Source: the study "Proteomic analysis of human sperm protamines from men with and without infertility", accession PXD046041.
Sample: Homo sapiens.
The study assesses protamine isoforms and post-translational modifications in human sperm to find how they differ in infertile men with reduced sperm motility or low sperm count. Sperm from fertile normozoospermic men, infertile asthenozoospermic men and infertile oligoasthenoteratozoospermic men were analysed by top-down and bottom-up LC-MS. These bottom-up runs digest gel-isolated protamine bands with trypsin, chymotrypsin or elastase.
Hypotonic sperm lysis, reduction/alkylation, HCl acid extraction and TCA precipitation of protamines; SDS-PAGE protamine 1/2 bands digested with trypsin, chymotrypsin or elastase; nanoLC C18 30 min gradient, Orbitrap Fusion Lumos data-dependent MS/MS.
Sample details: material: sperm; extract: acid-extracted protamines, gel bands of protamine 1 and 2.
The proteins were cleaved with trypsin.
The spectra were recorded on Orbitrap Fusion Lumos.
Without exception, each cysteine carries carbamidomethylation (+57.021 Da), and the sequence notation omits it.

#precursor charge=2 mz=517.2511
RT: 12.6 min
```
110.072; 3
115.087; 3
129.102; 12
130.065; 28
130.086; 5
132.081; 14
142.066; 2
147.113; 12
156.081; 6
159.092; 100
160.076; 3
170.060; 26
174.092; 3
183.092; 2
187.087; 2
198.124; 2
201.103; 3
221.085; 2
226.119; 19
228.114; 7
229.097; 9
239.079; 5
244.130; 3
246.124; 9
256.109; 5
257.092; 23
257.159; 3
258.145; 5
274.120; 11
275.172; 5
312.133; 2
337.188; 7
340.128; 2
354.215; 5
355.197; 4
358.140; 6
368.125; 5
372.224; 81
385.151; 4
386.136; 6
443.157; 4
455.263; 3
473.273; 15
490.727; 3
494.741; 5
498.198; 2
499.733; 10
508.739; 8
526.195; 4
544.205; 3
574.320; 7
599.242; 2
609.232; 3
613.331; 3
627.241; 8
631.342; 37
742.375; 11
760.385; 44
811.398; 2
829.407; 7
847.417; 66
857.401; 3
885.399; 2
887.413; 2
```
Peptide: WSEGTTPQK - 99%
Elemental formula: C45H68N12O16; Calculated monoisotopic mass: 1032.4876 Da; Intensity explained: 68%; Cleavages seen: 8 of 8; Organism: Homo sapiens; Precursor neutral mass: 1032.488 Da; Order not fixed by the main ion series: none
Matched peaks:
  147.11 y(1)+ +K
  275.17 y(2)+ +Q
  372.22 y(3)+ +P
  473.27 y(4)+ +T
  574.32 y(5)+ +T
  631.34 y(6)+ +G
  760.39 y(7)+ +E
  847.42 y(8)+ +S
  274.12 b(2)+ +WS
  129.10 y(1)-H2O+
  130.09 y(1)-NH3+
  257.16 y(2)-H2O+
  258.15 y(2)-NH3+
  354.22 y(3)-H2O+
  355.20 y(3)-NH3+
  455.26 y(4)-H2O+
  613.33 y(6)-H2O+
  742.38 y(7)-H2O+
  829.41 y(8)-H2O+
  256.11 b(2)-H2O+
  385.15 b(3)-H2O+
  246.12 a(2)+
  508.74 prec-NH3++
  198.12 internal-PQ-CO
  226.12 internal-PQ
  159.09 imm. W